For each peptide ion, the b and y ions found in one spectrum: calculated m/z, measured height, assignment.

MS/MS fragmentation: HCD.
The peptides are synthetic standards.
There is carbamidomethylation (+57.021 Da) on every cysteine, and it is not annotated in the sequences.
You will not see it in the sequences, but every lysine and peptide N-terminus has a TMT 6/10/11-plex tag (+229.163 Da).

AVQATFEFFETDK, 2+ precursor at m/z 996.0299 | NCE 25
301.207	28 b1+
376.276	100 y1+
491.303	11 y2+
592.350	20 y3+
599.371	30 b4+
700.419	15 b5+
721.393	14 y4+
847.488	13 b6+
868.461	12 y5+
976.530	27 b7+
1015.530	21 y6+
1123.599	10 b8+
1144.572	10 y7+
1270.667	9 b9+
1291.641	9 y8+
1392.688	12 y9+
1399.710	7 b10+
1615.784	20 b12+

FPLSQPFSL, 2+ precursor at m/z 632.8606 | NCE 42
132.102	8 y1+
219.134	15 y2+
366.202	2 y3+
377.239	100 b1+
463.255	4 y4+
474.291	12 b2+
587.375	35 b3+
674.407	32 b4+
802.466	30 b5+

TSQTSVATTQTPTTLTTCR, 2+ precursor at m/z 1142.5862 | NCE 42
175.119	48 y1+
331.218	77 b1+
335.150	22 y2+
418.250	65 b2+
436.197	17 y3+
537.245	19 y4+
546.308	76 b3+
647.356	62 b4+
650.329	17 y5+
734.388	100 b5+
751.377	14 y6+
833.457	56 b6+
852.424	5 y7+
904.494	43 b7+
949.477	43 y8+
1005.541	18 b8+
1050.525	9 y9+
1106.589	7 b9+
1178.583	5 y10+
1234.648	8 b10+
1279.631	8 y11+
1335.695	4 b11+
1380.679	7 y12+
1451.716	9 y13+
1637.816	4 y15+

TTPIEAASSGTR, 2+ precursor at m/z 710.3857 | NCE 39
175.119	60 y1+
276.167	6 y2+
331.218	100 b1+
333.188	9 y3+
420.220	10 y4+
432.266	87 b2+
494.757	2 y10++
507.252	11 y5+
529.318	1 b3+
545.280	2 y11++
578.289	14 y6+
642.402	24 b4+
649.326	57 y7+
771.445	37 b5+
778.369	17 y8+
842.482	22 b6+
891.453	6 y9+
913.519	13 b7+
988.506	60 y10+
1000.551	5 b8+
1087.583	3 b9+
1089.553	20 y11+
1144.605	2 b10+

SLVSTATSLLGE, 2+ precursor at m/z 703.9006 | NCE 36
148.060	30 y1+
205.082	55 y2+
317.202	9 b1+
318.166	25 y3+
430.286	30 b2+
431.250	2 y4+
529.355	75 b3+
616.387	54 b4+
690.367	7 y7+
717.434	100 b5+
788.472	86 b6+
889.519	32 b7+
976.551	68 b8+
1089.635	20 b9+

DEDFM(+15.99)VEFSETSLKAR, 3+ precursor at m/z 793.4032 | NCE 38
175.119	39 y1+
246.156	10 y2+
302.211	5 y3++
345.197	36 b1+
358.753	7 y4++
402.269	11 y5++
452.793	27 y6++
474.240	15 b2+
517.314	11 y7++
560.830	9 y8++
589.267	100 b3+
603.414	7 y3+
634.364	31 y9++
698.885	9 y10++
716.498	4 y4+
736.335	60 b4+
748.420	13 y11++
803.530	11 y5+
883.370	19 b5+
904.578	15 y6+
982.439	5 b6+
1033.620	9 y7+
1120.652	19 y8+
1267.721	17 y9+
1396.763	10 y10+
1495.832	4 y11+

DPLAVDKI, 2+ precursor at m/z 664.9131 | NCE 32
345.197	100 b1+
442.250	3 b2+
489.360	51 y2+
492.818	6 y7++
555.334	10 b3+
599.366	16 b7++
604.387	12 y3+
626.371	14 b4+
703.455	11 y4+
725.440	9 b5+
774.492	12 y5+
840.466	33 b6+
887.576	3 y6+
984.629	60 y7+

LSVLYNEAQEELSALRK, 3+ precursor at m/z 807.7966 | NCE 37
343.254	58 b1+
376.276	70 y1+
402.269	14 y5++
430.286	67 b2+
458.811	39 y6++
523.332	39 y7++
529.355	79 b3+
642.439	100 b4+
687.401	53 y10++
751.922	23 y11++
805.502	60 b5+
890.476	42 y13++
919.545	38 b6+
947.018	30 y14++
996.552	16 y15++
1040.068	33 y16++
1048.588	33 b7+
1119.625	21 b8+
1373.795	18 y10+

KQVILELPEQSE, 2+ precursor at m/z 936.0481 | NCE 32
148.060	4 y1+
235.092	3 y2+
363.151	7 y3+
585.387	100 b6++
587.428	7 b1+
589.246	32 y5+
641.929	57 b7++
690.455	3 b8++
702.330	5 y6+
715.487	6 b2+
754.976	12 b9++
814.555	12 b3+
819.006	6 b10++
862.522	2 b11++
927.639	13 b4+
1040.723	11 b5+
1169.766	34 b6+
1282.850	20 b7+
1508.945	1 b9+

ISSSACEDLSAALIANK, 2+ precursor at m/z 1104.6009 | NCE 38
343.254	81 b1+
376.276	100 y1+
430.286	44 b2+
490.319	64 y2+
517.318	33 b3+
561.356	92 y3+
604.350	37 b4+
674.440	34 y4+
675.387	36 b5+
787.524	23 y5+
835.418	21 b6+
858.561	25 y6+
929.598	14 y7+
964.461	18 b7+
1016.630	18 y8+
1079.488	62 b8+
1129.714	15 y9+
1192.572	15 b9+
1279.604	10 b10+
1350.641	10 b11+
1421.678	16 b12+
1534.762	8 b13+
1647.846	6 b14+

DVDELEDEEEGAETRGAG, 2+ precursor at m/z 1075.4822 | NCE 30
345.197	52 b1+
360.199	5 y4+
444.266	20 b2+
461.247	52 y5+
559.292	100 b3+
590.289	5 y6+
661.326	6 y7+
688.335	39 b4+
718.348	45 y8+
801.419	21 b5+
847.390	24 y9+
930.462	34 b6+
973.937	29 b15++
976.433	18 y10+
1002.448	10 b16++
1037.966	12 b17++
1045.489	81 b7+
1105.476	71 y11+
1174.531	22 b8+
1220.503	21 y12+
1303.574	13 b9+
1349.545	12 y13+
1432.616	21 b10+
1462.629	19 y14+
1489.638	5 b11+
1560.675	6 b12+
1591.672	30 y15+
1689.718	13 b13+
1706.699	11 y16+
1805.767	10 y17+

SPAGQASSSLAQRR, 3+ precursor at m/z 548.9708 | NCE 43
166.114	2 y2++
175.119	78 y1+
230.143	2 y3++
265.662	5 y4++
317.202	73 b1+
322.204	6 y5++
331.220	3 y2+
365.720	7 y6++
409.236	11 y7++
414.255	3 b2+
452.752	9 y8++
459.279	4 y3+
485.292	100 b3+
488.270	10 y9++
530.316	10 y4+
542.314	86 b4+
552.299	3 y10++
580.810	11 y11++
616.329	11 y12++
664.855	66 y13++
670.372	66 b5+
735.897	13 b13++
741.409	15 b6+
817.464	6 y7+
828.441	5 b7+
904.496	6 y8+
915.473	8 b8+
975.533	5 y9+
1002.505	4 b9+
1160.613	3 y11+